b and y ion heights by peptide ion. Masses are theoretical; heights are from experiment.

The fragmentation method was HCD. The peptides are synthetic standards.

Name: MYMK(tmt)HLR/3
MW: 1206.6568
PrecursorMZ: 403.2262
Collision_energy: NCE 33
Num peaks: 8
175.119 25 y1
213.135 7 y3++
288.203 8 y2
295.111 8 b2
391.764 32 y4++
425.262 16 y3
457.284 95 y5++
538.815 100 y6++

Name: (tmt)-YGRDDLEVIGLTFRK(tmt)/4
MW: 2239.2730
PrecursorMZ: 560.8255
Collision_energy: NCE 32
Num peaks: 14
266.692 2 y2++
303.682 7 b3++
340.226 2 y3++
361.195 21 b4++
376.276 34 y1
390.750 3 y4++
393.234 5 b1
418.709 100 b5++
447.292 3 y5++
450.255 4 b2
475.251 5 b6++
475.803 19 y6++
532.345 26 y7++
539.772 53 b7++

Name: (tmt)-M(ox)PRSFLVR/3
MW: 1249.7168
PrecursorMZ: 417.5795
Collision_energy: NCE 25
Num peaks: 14
175.119 100 y1
194.139 3 y3++
267.674 4 y4++
274.187 18 y2
315.683 12 b3++
359.199 6 b4++
377.206 30 b1
432.734 14 b5++
437.767 30 y7++
489.276 63 b6++
534.340 28 y4
538.810 80 b7++
621.372 53 y5
977.544 4 b6

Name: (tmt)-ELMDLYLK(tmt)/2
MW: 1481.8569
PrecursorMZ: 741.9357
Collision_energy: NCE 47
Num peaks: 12
359.213 84 b1
376.276 37 y1
472.297 34 b2
489.360 20 y2
603.337 12 b3
652.423 11 y3
718.364 100 b4
765.507 9 y4
831.448 18 b5
880.534 3 y5
994.512 5 b6
1011.575 2 y6

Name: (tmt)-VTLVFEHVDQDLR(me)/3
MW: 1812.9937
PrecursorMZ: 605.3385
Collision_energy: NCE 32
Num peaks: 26
189.135 13 y1
302.219 100 y2
329.239 5 b1
417.246 3 y3
430.286 5 b2
448.733 31 y7++
513.254 6 y8++
528.308 61 b7++
543.370 24 b3
545.304 13 y4
577.842 21 b8++
586.788 5 y9++
635.356 16 b9++
642.439 47 b4
660.331 49 y5
699.385 5 b10++
743.388 4 y12++
756.898 50 b11++
759.400 38 y6
789.507 21 b5
813.440 4 b12++
896.458 15 y7
918.550 47 b6
1025.501 5 y8
1055.609 4 b7
1172.569 6 y9

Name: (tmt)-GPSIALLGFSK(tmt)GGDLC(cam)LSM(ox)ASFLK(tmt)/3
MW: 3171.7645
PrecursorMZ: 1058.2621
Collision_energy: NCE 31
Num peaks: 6
376.276 33 y1
880.011 100 b14++
936.553 17 b15++
1016.569 17 b16++
1073.111 17 b17++
1414.764 17 y10

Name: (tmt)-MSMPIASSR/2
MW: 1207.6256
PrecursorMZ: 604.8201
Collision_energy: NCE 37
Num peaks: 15
175.119 43 y1
262.151 8 y2
349.183 6 y3
361.211 27 b1
420.220 8 y4
448.243 40 b2
533.304 3 y5
579.283 100 b3
630.357 36 y6
676.336 11 b4
761.397 22 y7
789.420 33 b5
848.429 38 y8
860.457 19 b6
947.489 9 b7

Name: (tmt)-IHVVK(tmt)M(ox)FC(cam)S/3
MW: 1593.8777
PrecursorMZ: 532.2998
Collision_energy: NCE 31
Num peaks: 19
106.050 3 y1
240.660 33 b2++
266.081 46 y2
290.194 51 b3++
339.729 24 b4++
343.254 13 b1
413.149 9 y3
480.313 100 b2
518.358 100 b5++
558.293 3 y7++
560.184 7 y4
579.382 31 b3
591.875 48 b6++
665.409 47 b7++
678.450 5 b4
745.425 4 b8++
917.442 26 y5
1016.511 12 y6
1115.579 2 y7